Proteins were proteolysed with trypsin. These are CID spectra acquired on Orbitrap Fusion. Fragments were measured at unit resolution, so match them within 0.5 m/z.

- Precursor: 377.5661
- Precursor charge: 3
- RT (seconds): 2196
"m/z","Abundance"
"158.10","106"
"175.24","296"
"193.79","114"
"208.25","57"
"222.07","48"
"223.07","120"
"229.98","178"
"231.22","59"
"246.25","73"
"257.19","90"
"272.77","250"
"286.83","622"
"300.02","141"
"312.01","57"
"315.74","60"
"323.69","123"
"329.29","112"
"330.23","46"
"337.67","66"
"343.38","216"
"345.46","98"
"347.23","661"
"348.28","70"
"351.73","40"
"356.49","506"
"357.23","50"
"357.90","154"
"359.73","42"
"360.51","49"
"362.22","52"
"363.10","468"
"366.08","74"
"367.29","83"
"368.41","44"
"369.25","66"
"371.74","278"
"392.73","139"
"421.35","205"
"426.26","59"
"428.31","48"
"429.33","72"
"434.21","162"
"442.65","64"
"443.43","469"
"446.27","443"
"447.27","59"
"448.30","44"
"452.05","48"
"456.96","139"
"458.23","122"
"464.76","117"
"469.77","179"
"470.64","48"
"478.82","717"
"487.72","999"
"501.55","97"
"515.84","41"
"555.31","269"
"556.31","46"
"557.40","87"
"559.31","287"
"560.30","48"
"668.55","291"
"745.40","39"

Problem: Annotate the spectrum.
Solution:
m/z 158.10: y1-NH3
m/z 175.24: y1
m/z 193.79: b1++
m/z 246.25: y2
m/z 286.83: b3++
m/z 329.29: y3-H2O
m/z 343.38: b4++
m/z 347.23: y3
m/z 371.74: prec-H2O+++
m/z 392.73: b5++
m/z 426.26: b2-NH3
m/z 443.43: b6++ or b2
m/z 446.27: y4
m/z 447.27: y4 isotope
m/z 469.77: b7-H2O++
m/z 478.82: b7++
m/z 555.31: b3-NH3
m/z 556.31: b3-NH3 isotope
m/z 559.31: y5
m/z 560.30: y5 isotope
m/z 745.40: y7

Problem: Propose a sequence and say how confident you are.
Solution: {"[TMT6plex]-RGELVTAR": "99%"}

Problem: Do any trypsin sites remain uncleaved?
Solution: 1 left uncut: after R1.

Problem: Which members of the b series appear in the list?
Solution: b1, b3, b4, b5 and b7.

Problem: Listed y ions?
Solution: y1, y2, y3, y4, y5 and y7.